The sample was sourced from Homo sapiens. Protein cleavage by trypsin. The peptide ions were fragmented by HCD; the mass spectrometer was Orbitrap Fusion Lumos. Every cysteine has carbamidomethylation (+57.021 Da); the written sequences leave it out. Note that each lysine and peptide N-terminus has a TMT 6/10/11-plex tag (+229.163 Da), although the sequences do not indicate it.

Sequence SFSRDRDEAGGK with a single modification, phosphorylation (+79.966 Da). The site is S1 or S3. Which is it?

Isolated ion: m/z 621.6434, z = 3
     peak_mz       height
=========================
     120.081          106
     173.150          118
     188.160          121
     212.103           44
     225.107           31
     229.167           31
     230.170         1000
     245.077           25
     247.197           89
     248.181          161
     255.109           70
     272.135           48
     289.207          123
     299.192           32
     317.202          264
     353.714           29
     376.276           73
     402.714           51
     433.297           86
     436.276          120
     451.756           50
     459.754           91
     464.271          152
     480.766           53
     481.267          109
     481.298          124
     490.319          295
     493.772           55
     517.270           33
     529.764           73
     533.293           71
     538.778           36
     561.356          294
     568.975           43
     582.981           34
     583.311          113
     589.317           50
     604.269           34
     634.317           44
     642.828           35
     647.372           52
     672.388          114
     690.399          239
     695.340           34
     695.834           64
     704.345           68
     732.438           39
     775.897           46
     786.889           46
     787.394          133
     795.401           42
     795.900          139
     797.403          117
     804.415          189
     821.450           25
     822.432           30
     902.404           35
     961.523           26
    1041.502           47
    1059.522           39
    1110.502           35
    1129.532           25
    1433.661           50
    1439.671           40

The position is S3, as in SFS[Phospho]RDRDEAGGK. The modification must be on S3, not on S1, to fit b1 at 317.202 and b2 at 464.271.

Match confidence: 0.98
Fragment ions: {"120.081": "immonium F", "230.170": "tag ion", "245.077": "DE internal", "272.135": "RD internal", "289.207": "a1", "317.202": "b1", "376.276": "y1", "402.714": "b5-H3PO4 2+", "433.297": "y2", "436.276": "a2", "464.271": "b2", "480.766": "b6-H3PO4 2+", "481.267": "y7 2+", "490.319": "y3", "533.293": "b3-H3PO4", "538.778": "y8 2+", "561.356": "y4", "672.388": "y5-H2O", "690.399": "y5", "695.340": "b11-H3PO4 2+", "804.415": "b5-H3PO4", "902.404": "b5", "961.523": "y7", "1059.522": "y8-NH3"}